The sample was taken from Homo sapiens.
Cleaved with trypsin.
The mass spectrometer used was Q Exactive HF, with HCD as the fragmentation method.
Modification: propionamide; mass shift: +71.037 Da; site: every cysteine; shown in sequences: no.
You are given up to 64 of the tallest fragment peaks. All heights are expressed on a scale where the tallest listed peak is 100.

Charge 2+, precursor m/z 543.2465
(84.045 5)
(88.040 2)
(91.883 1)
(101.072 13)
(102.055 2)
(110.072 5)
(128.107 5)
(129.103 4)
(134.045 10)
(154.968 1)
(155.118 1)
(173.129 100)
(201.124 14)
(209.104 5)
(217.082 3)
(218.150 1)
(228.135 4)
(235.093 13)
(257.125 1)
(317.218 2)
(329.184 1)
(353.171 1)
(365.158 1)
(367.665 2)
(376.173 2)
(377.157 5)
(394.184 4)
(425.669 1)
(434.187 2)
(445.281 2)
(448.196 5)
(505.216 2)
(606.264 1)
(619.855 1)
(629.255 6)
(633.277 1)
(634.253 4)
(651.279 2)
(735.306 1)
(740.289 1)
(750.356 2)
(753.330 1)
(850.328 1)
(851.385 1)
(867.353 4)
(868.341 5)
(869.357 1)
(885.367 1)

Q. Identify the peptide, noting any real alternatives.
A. TVQQHAGETD
P(correct): 99%

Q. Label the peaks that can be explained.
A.
173.129  a2
201.124  b2
235.093  y2
101.072  imm. Q
134.045  y1
629.255  y6
868.341  y8-NH3
110.072  imm. H
84.045  imm. E-H2O
209.104  internal HA
228.135  internal VQ
867.353  y8-H2O
394.184  internal QQH
217.082  y2-H2O
102.055  imm. E
434.187  y8-H2O 2+
88.040  imm. D
885.367  y8
740.289  y7-NH3
257.125  internal QQ
353.171  b7-NH3 2+
329.184  b3

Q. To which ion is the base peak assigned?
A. What appears at m/z 173.129 is a2, namely the first 2 residues (TV), charge 1+, minus CO.

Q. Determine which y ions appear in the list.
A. y1, y2, y6 and y8.